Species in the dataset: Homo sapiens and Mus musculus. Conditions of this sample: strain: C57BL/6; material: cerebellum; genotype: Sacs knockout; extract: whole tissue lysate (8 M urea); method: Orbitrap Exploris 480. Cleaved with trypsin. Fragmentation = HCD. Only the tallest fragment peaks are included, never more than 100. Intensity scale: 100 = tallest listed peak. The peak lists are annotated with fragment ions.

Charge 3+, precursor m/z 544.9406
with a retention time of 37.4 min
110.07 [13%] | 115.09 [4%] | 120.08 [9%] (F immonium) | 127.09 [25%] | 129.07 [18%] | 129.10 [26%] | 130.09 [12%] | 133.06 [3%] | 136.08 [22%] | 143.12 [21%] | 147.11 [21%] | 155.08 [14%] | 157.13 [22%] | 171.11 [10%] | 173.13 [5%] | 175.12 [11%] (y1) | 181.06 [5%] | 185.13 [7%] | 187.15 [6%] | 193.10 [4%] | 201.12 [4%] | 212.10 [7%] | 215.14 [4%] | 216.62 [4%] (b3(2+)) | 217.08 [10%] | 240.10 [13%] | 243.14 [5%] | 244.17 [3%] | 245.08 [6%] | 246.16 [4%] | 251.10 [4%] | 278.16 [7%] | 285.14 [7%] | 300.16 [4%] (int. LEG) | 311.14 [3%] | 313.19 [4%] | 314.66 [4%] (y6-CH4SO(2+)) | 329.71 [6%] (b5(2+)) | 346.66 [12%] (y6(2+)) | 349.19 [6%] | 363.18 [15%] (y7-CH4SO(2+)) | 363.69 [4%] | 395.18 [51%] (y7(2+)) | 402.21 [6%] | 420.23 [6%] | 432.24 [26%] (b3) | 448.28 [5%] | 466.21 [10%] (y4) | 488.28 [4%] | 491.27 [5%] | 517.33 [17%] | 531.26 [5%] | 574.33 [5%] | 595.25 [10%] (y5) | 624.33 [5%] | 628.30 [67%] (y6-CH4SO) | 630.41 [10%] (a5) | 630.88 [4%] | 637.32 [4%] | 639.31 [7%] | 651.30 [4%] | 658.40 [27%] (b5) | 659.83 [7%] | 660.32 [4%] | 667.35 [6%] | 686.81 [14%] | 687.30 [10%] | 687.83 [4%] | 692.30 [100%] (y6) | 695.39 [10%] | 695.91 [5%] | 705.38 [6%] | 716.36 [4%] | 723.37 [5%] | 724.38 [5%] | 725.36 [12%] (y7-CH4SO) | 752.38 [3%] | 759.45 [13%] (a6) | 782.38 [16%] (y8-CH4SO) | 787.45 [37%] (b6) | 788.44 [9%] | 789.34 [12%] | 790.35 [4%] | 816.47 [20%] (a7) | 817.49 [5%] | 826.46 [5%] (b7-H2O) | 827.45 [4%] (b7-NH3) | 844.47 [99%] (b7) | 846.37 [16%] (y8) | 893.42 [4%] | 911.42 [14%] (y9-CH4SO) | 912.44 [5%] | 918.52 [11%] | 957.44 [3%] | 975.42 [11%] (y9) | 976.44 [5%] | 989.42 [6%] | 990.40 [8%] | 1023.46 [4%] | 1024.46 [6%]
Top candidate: RFQLLEGPPESM[Oxidation]GR (0.50) or RFQILEGPPESM[Oxidation]GR (0.50)
The sequence fits with Ile and with Leu.